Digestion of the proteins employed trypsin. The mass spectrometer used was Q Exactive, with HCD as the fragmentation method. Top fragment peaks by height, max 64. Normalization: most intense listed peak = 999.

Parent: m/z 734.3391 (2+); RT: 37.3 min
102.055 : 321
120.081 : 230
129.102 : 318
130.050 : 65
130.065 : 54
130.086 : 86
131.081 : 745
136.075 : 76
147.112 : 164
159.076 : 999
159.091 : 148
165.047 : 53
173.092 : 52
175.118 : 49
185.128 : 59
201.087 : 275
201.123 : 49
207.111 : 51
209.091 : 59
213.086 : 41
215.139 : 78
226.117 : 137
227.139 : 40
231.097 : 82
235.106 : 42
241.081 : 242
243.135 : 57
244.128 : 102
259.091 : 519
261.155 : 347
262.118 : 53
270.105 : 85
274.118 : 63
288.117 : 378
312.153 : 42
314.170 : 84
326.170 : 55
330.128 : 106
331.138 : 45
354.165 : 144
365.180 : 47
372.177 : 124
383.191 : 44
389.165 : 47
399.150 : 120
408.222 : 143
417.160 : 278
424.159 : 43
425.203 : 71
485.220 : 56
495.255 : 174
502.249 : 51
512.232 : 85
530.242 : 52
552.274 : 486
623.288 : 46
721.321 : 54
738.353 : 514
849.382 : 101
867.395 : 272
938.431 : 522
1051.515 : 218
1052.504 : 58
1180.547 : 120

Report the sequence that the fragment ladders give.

Precursor: m/z 734.3391; charge: 2+; neutral mass: 1466.664 Da.

Start at 19.018 (water plus a proton) and follow the y series from the C-terminus:
y1 147.112: +128.094 = K
y2 261.155: +114.043 = N
y3 408.222: +147.067 = F
y4 495.255: +87.033 = S
y5 552.274: +57.019 = G
y6 738.353: +186.079 = W
y7 867.395: +129.042 = E
y8 938.431: +71.036 = A
y9 1051.515: +113.084 = L/I
y10 1180.547: +129.032 = E
Beyond the last y ion, up to the whole peptide (MH+): 287.12 = a gap, perhaps M + R, or T + W

Reading from the N-terminal end, the b series starts at a proton (1.007):
b2 159.076: +158.069 = a gap, perhaps A + S, or G + T
b3 288.117: +129.041 = E
b4 417.160: +129.043 = E
b5 530.242: +113.082 = L/I

So far the sequence reads {158.069}EELAEWGSFNK, with masses in place of the unread parts. Read L as L or I.

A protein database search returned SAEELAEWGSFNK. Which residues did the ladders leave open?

158.069: SA, 158.069 by calculation
Its calculated mass is 1466.668 Da, and the precursor gives 1466.664.

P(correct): 0.99
Interpreted peaks: imm. E 102.055, imm. F 120.081, y1-H2O 129.102, y1-NH3 130.086, a2 131.081, y1 147.112, b2 159.076, imm. W 159.091, int(AE-CO) 173.092, int(LA) 185.128, int(AE) 201.087, int(SF-CO) 207.111, int(EL-CO) 215.139, int(EE-CO) 231.097, int(SF) 235.106, int(EE-H2O) 241.081, int(EL) 243.135, y2-NH3 244.128, int(EE) 259.091, y2 261.155, int(FN) 262.118, b3-H2O 270.105, b3 288.117, int(ELA) 314.170, int(AEE) 330.128, int(WGS) 331.138, int(EEL-H2O) 354.165, int(EEL) 372.177, a4 389.165, b4-H2O 399.150, y3 408.222, b4 417.160, y4 495.255, a5 502.249, b5-H2O 512.232, b5 530.242, y5 552.274, y6-NH3 721.321, y6 738.353, y7-H2O 849.382, y7 867.395, y8 938.431, y9 1051.515, y10 1180.547